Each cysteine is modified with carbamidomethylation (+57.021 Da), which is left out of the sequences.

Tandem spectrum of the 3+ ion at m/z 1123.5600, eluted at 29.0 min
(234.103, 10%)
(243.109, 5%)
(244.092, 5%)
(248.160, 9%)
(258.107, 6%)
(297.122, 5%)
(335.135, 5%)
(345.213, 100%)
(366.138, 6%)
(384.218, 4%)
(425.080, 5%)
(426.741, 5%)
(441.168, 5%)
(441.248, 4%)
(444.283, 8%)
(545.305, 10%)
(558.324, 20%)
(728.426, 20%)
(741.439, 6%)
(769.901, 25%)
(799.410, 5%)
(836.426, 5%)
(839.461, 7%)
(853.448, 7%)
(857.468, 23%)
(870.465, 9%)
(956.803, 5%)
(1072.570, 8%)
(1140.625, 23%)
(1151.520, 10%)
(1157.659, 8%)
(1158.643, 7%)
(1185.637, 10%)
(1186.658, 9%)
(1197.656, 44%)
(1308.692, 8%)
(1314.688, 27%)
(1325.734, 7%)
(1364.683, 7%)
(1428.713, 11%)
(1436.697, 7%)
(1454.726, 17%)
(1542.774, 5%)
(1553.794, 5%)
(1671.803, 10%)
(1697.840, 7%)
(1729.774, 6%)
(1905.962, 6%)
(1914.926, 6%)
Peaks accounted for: 345.21 y3, 1197.66 y12, 1314.69 b12, 857.47 y8, 1140.63 y11, 728.43 y7, 558.32 y5, 1454.73 y14, 1428.71 b13, 1185.64 b11, 1671.80 b15, 545.31 b5, 870.47 b8, 248.16 y2, 444.28 y4, 1157.66 a11, 1308.69 y13-NH3, 1072.57 b10, 853.45 b8-NH3, 839.46 y8-H2O, 741.44 b7, 258.11 int QE, 1542.77 b14, 836.43 b15^2+, 244.09 int EN, 243.11 int GGQ
Peptide call: SLTSRPVETTLENNEGGQEQGPSVEGLNVPTK selected as M+1 (strong)
Chemical formula: C140H231N41O55
Monoisotopic mass: 3366.6539 Da
Bonds covered: 18 of 31
Protein: ADP-ribosylation factor GTPase-activating protein 3 (ARFGAP3, Q9NP61)
Residues: 174-205
Order not fixed by the main ion series: S1-R5, P6-V7, G16-Q18, E19-Q20, P22-V24, G26-L27, T31-K32

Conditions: The specimen is from Homo sapiens. Ion dissociation was performed by HCD.